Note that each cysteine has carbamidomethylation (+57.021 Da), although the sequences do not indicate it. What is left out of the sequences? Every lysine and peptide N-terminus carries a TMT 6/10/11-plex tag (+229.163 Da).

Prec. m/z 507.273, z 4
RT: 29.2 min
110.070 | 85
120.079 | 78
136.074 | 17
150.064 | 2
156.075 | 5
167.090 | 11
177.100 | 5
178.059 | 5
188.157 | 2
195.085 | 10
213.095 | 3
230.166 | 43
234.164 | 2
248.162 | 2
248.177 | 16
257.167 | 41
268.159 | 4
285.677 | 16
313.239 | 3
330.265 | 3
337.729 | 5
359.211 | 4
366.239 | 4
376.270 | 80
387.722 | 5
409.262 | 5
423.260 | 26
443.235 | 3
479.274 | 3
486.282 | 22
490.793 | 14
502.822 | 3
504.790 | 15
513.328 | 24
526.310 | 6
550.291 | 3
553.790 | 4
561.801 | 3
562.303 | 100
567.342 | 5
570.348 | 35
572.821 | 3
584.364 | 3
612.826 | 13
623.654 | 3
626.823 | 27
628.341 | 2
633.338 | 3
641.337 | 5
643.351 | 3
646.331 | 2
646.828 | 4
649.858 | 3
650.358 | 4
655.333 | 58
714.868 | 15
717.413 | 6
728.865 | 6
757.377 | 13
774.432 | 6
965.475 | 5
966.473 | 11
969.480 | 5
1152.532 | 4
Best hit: SKGNYDEGFGHK
Estimated confidence: confident
Monoisotopic mass: 2025.0888 Da; Explained intensity: 79%
Marked peaks:
110.070 | 85 "imm. H"
120.079 | 78 "imm. F"
136.074 | 17 "imm. Y"
150.064 | 2 "unknown"
156.075 | 5 "unknown"
167.090 | 11 "internal-GH-28"
177.100 | 5 "unknown"
178.059 | 5 "unknown"
188.157 | 2 "unknown"
195.085 | 10 "internal-GH"
213.095 | 3 "unknown"
230.166 | 43 "whole tag"
234.164 | 2 "unknown"
248.162 | 2 "unknown"
248.177 | 16 "unknown"
257.167 | 41 "y2^2"
268.159 | 4 "unknown"
285.677 | 16 "y3^2"
313.239 | 3 "unknown"
330.265 | 3 "unknown"
337.729 | 5 "b2^2"
359.211 | 4 "y4^2"
366.239 | 4 "b3^2"
376.270 | 80 "y1"
387.722 | 5 "y5^2"
409.262 | 5 "unknown"
423.260 | 26 "b4^2"
443.235 | 3 "y6-18^2"
479.274 | 3 "unknown"
486.282 | 22 "unknown"
490.793 | 14 "unknown"
502.822 | 3 "unknown"
504.790 | 15 "b5^2"
513.328 | 24 "y2"
526.310 | 6 "unknown"
550.291 | 3 "unknown"
553.790 | 4 "b6-17^2"
561.801 | 3 "unknown"
562.303 | 100 "b6^2"
567.342 | 5 "unknown"
570.348 | 35 "y3"
572.821 | 3 "unknown"
584.364 | 3 "unknown"
612.826 | 13 "unknown"
623.654 | 3 "unknown"
626.823 | 27 "b7^2"
628.341 | 2 "unknown"
633.338 | 3 "unknown"
641.337 | 5 "unknown"
643.351 | 3 "unknown"
646.331 | 2 "b8-18^2"
646.828 | 4 "b8-18^2 isotope"
649.858 | 3 "unknown"
650.358 | 4 "unknown"
655.333 | 58 "b8^2"
714.868 | 15 "unknown"
717.413 | 6 "y4"
728.865 | 6 "b9^2"
757.377 | 13 "b10^2"
774.432 | 6 "y5"
965.475 | 5 "unknown"
966.473 | 11 "unknown"
969.480 | 5 "unknown"
1152.532 | 4 "unknown"

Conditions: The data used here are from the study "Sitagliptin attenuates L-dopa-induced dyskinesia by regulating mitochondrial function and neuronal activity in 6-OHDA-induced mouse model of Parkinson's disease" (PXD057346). Organism of origin: Mus musculus. Recorded for this sample: run type: fraction series; material: striatum; mixed conditions: vehicle + L-dopa and sitagliptin + L-dopa; fraction: fraction 01. Proteins were proteolysed with trypsin. Instrument used: Orbitrap Exploris 240. Fragmentation used: HCD.